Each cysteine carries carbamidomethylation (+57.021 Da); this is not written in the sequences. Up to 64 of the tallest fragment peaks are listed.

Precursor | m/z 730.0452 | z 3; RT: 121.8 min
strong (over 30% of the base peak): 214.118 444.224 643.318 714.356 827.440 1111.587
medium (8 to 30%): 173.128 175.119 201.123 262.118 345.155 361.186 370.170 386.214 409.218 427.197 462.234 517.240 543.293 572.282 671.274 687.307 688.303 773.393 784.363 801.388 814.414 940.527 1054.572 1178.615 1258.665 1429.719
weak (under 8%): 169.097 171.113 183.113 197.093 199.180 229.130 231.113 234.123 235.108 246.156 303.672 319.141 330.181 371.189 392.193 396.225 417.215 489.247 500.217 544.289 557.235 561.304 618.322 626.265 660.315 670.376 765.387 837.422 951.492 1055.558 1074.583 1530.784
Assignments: 175.119 y1 +R, 246.156 y2 +A, 409.218 y3 +Y, 572.282 y4 +Y, 643.318 y5 +A, 714.356 y6 +A, 827.440 y7 +L, 940.527 y8 +I, 1054.572 y9 +N, 1111.587 y10 +G, 1258.665 y11 +F, 1429.719 y13 +GN, 814.414 y15^2+ +PT, 214.118 b2 +VN, 361.186 b3 +F, 462.234 b4 +T, 561.304 b5 +V, 229.130 y2-17, 392.193 y3-17, 197.093 b2-17, 444.224 b4-18, 543.293 b5-18, 173.128 internal TV-28, 183.113 internal TV-18, 201.123 internal TV, 234.123 internal NF-28, 235.108 internal AY, 262.118 internal NF, 319.141 internal GNF, 370.170 internal PTGN, 517.240 internal PTGNF
Best candidate: VNFTVPTGNFGNILAAYYAR
Match confidence: 99%
Mods: none | Elemental formula: C102H150N26O28 | Theoretical neutral mass: 2187.1113 Da | Error: +1.1 ppm | Cleavages seen: 16 of 19 | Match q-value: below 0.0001 | Protein match: Threonine synthase (IGS65_007990, A0AAX1K1Z2) | Protein's organism: Streptococcus mutans | Measured neutral mass: 2187.114 Da

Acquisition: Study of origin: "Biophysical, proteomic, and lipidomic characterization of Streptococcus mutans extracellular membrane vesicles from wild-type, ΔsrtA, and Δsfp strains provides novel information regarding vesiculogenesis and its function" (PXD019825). Species of origin: Streptococcus mutans serotype C. The sample: material: cytoplasmic membrane; medium: Terleckyj defined medium; genotype: wild type. Proteolysis: trypsin. Instrument: Q Exactive HF.